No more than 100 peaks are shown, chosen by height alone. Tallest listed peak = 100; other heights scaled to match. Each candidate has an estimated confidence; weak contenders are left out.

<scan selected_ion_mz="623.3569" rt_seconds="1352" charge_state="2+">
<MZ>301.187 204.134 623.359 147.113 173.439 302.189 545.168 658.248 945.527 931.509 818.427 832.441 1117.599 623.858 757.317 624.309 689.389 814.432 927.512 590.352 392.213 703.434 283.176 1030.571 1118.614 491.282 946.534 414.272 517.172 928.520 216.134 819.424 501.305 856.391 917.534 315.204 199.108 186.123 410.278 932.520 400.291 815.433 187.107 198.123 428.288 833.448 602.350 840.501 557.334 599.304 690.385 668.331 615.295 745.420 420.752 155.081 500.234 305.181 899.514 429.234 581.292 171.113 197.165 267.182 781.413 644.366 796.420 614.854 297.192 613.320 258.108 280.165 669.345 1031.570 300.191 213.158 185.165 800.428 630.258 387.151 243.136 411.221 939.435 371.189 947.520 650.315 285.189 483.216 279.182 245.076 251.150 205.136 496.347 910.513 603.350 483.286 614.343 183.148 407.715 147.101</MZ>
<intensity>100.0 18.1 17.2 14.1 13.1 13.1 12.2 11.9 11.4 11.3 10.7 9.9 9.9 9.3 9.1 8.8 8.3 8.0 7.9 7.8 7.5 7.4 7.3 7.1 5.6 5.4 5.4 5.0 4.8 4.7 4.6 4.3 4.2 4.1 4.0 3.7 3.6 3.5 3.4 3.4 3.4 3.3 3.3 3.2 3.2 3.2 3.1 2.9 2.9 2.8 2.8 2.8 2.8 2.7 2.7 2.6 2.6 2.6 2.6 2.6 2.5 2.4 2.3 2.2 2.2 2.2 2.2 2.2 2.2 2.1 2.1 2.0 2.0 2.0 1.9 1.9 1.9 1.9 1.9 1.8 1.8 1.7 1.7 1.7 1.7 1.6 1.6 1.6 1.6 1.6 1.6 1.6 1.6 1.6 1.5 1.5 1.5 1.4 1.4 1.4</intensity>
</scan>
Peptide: KSVLESTSLPGK
Match probability: 0.99
Modified residues: none
Theoretical neutral mass: 1244.6976 Da
Precursor mass error: +1.3 ppm
Protein's organism: Clostridioides difficile
Measured neutral mass: 1244.699 Da
Peak labels:
y1 147.113
internal PG 155.081
internal VL-28 185.165
y2-18 186.123
y2-17 187.107
b2-18 198.123
b2-17 199.108
y2 204.134
y2+i 205.136
internal VL 213.158
b2 216.134
internal LE 243.136
y3-18 283.176
b3-18 297.192
internal SVL 300.191
y3 301.187
y3+i 302.189
b3 315.204
a4 400.291
b8-18^2 407.715
b4-18 410.278
y4 414.272
b4 428.288
internal SVLE 429.234
y5-18 483.286
y5 501.305
b5 557.334
y6 602.350
y6+i 603.350
precursor-18^2 614.343
precursor^2 623.359
precursor^2+i 623.858
b6 644.366
y7 689.389
b7 745.420
y8-18 800.428
b8-18 814.432
b8-18+i 815.433
y8 818.427
y8+i 819.424
b8 832.441
b8+i 833.448
a9 917.534
b9-18 927.512
b9-18+i 928.520
y9 931.509
y9+i 932.520
b9 945.527
b9+i 946.534
y10 1030.571
y10+i 1031.570
y11 1117.599

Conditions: The sample analysed here came from Clostridioides difficile 630. Sample details: strain: 630; material: cell lysate; extract: RNA-bait pull-down eluate (streptavidin beads). Enzyme used for proteolysis: trypsin. The measurements used Orbitrap Fusion as the mass spectrometer and HCD for fragmentation.